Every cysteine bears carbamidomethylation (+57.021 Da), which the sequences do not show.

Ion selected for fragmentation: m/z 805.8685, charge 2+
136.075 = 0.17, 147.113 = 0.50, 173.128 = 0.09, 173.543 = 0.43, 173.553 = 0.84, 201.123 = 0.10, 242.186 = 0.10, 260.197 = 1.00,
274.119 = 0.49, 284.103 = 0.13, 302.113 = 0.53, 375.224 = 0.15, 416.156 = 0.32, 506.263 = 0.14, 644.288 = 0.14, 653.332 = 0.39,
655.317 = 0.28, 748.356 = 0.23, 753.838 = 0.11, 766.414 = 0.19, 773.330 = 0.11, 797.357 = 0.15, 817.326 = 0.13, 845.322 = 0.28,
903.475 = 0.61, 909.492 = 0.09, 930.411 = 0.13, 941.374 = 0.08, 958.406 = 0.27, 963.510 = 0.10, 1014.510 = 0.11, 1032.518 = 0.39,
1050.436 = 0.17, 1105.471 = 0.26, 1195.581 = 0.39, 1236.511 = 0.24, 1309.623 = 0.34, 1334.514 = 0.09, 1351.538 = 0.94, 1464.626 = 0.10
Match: DWNYEHLFMDIK
Confidence in the match: firm, 99%
Molecular formula: C75H103N17O21S | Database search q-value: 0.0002 | Precursor neutral mass: 1609.722 Da | Order taken from the database: none
Peak assignments: immonium Y at 136.075, y1 at 147.113, y2-H2O at 242.186, y2 at 260.197, a2 at 274.119, b2-H2O at 284.103, b2 at 302.113, y3 at 375.224, b3 at 416.156, y4 at 506.263, y5 at 653.332, y10^2 at 655.317, y11^2 at 748.356, y6 at 766.414, precursor-NH3^2 at 797.357, a6 at 817.326, b6 at 845.322, y7 at 903.475, a7 at 930.411, b7-NH3 at 941.374, b7 at 958.406, y8-H2O at 1014.510, y8 at 1032.518, b8 at 1105.471, y9 at 1195.581, b9 at 1236.511, y10 at 1309.623, b10-NH3 at 1334.514, b10 at 1351.538, b11 at 1464.626

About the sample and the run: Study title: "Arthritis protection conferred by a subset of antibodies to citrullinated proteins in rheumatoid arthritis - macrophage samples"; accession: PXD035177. The sample was taken from Mus musculus. Experimental condition: material: macrophage protein extract; treatment: LPS stimulation overnight; dose: 500 ng/ml LPS; extract: immunoprecipitation with biotinylated monoclonal antibody. Digested with trypsin. Recorded with HCD fragmentation (instrument: Orbitrap Fusion Lumos).